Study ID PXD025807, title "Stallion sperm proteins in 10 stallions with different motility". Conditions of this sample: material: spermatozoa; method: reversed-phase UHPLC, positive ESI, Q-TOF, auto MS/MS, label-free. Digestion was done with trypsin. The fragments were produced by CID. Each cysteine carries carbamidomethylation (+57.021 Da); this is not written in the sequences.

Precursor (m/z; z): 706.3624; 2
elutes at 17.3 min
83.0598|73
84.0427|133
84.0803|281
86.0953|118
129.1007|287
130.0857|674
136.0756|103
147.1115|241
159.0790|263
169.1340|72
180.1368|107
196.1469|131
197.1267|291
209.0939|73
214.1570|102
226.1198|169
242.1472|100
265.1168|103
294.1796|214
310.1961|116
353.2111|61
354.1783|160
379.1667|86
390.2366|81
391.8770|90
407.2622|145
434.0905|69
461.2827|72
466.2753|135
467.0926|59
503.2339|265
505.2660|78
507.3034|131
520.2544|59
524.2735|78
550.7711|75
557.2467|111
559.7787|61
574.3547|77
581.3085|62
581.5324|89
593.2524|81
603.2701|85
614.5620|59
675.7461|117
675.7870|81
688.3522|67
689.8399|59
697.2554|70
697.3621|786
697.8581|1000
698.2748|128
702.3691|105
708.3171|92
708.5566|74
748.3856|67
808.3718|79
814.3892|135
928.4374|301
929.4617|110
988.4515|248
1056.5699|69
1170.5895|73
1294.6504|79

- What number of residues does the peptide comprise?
  A total of 12 residues.

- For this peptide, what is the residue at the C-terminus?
  The residue is lysine (K).

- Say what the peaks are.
  m/z 147.1115: y1
m/z 294.1796: y2
m/z 407.2622: y3
m/z 814.3892: y6
m/z 928.4374: y8
m/z 1170.5895: y10
m/z 242.1472: b2
m/z 503.2339: b9++
m/z 559.7787: b10++
m/z 129.1007: y1-H2O
m/z 130.0857: y1-NH3
m/z 390.2366: y3-NH3
m/z 505.2660: y4-NH3
m/z 520.2544: y9-NH3++
m/z 466.2753: b4-H2O
m/z 524.2735: b5-NH3
m/z 581.3085: b6-NH3
m/z 988.4515: b9-NH3
m/z 550.7711: b10-H2O++
m/z 214.1570: a2
m/z 697.3621: prec-H2O++
m/z 697.8581: prec-NH3++
m/z 84.0427: immonium E-H2O
m/z 84.0803: immonium K-NH3
m/z 86.0953: immonium L/I
m/z 136.0756: immonium Y

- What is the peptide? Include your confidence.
  QLNKGGEYDIFK (secure)

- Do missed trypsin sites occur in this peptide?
  1: after K4.